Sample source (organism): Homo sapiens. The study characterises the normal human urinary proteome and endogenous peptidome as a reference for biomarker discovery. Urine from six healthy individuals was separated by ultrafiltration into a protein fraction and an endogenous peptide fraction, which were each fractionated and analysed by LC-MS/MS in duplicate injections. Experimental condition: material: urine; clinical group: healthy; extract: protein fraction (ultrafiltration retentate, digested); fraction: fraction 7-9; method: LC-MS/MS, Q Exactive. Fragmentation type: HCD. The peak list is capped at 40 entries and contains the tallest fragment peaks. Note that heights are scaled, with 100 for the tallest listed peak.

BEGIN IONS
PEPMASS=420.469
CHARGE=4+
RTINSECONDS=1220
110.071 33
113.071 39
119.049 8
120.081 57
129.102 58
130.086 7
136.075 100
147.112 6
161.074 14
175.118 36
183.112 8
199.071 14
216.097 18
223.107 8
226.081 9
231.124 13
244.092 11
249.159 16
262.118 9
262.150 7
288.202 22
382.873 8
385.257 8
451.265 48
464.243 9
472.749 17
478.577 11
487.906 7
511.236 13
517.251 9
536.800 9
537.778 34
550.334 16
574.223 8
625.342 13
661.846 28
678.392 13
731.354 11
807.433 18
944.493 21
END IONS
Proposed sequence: LNESYKHEQVYIR
Conf.: secure
Modified residues: none
Chemical formula: C75H115N21O23
Monoisotopic mass: 1677.8475 Da
Explained intensity: 50%
Backbone bonds with an ion: 9 of 12
Source protein: Prostatic acid phosphatase (ACP3, P15309)
Position in protein: 93-105
Order not shown by the fragments: L1-E3, S4-Y5
Identified fragments: immonium H (110.071), immonium Y (136.075), y1 (175.118), internal-NE-CO (216.097), internal-NE-H2O (226.081), internal-NE (244.092), y2 (288.202), y3 (451.265), y7++ (472.749), y8++ (536.800), y4 (550.334), y10++ (661.846), y5 (678.392), y6 (807.433), y7 (944.493)